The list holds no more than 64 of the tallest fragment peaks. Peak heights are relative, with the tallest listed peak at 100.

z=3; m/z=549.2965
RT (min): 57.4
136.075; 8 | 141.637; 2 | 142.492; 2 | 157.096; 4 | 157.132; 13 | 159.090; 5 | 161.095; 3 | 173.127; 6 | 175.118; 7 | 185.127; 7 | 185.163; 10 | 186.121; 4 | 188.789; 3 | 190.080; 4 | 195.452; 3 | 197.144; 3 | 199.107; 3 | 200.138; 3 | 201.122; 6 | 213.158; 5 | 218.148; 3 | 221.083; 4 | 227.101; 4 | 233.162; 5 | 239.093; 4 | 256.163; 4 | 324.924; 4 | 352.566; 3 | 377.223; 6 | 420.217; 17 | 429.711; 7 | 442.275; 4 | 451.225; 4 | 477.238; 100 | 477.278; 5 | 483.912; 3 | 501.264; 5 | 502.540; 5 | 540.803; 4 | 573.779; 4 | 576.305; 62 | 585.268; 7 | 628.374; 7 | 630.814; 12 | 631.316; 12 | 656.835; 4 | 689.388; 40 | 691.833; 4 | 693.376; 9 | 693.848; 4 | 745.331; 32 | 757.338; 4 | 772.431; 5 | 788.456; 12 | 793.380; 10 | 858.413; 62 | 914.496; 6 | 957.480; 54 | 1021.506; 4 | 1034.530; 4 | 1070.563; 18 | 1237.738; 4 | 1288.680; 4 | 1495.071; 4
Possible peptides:
* K[+57.0215]SDIDEIVLVGGSTR: 0.45
* [+57.0215]-KSDIDEIVLVGGSTR: 0.20
* KSD[+57.0215]IDEIVLVGGSTR: 0.15
* something else: 0.20
Neutral mass: 1644.868 Da
Annotation (first sequence):
mz,ion
157.096,int(VG)
175.118,y1
185.163,int(IV-CO)
213.158,int(IV)
420.217,y4
429.711,b7^2
477.238,y5
501.264,b4
576.305,y6
689.388,y7
745.331,b6
788.456,y8
858.413,b7
957.480,b8
1070.563,b9

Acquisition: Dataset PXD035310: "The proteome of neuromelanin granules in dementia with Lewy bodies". Derived from Homo sapiens. Digest: trypsin. Instrument = Orbitrap Fusion Lumos; fragmentation = HCD.